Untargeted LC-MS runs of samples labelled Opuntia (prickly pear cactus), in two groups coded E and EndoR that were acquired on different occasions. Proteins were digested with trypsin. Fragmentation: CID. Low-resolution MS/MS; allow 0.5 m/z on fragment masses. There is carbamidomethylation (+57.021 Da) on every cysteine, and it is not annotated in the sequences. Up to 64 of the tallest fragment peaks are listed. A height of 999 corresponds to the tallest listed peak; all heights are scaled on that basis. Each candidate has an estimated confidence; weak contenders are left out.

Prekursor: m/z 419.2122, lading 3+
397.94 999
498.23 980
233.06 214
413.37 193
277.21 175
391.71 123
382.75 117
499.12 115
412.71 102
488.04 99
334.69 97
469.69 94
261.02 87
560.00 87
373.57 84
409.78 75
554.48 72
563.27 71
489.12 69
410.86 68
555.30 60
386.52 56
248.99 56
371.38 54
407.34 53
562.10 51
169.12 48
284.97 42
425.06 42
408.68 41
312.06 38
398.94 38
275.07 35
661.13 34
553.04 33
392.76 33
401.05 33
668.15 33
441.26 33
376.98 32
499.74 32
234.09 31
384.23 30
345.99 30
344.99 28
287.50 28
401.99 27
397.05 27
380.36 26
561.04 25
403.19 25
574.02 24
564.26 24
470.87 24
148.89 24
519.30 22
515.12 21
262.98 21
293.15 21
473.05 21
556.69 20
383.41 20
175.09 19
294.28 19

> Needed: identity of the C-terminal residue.
R (arginine).

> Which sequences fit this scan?
M(+15.99)LGGGGVDGAIHR
Match confidence: near certain, 99%

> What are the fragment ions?
498.23: y11^2+, 233.06: a2, 277.21: y5^2+, 412.71: y8^2+, 334.69: y6^2+, 469.69: y10^2+, 261.02: b2, 175.09: y1

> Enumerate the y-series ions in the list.
y1, y5, y6, y8, y10 and y11.

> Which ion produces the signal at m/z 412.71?
The peak at m/z 412.71 belongs to y8^2+, i.e. the last 8 residues (GVDGAIHR), charge 2+.

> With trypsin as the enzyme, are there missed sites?
No.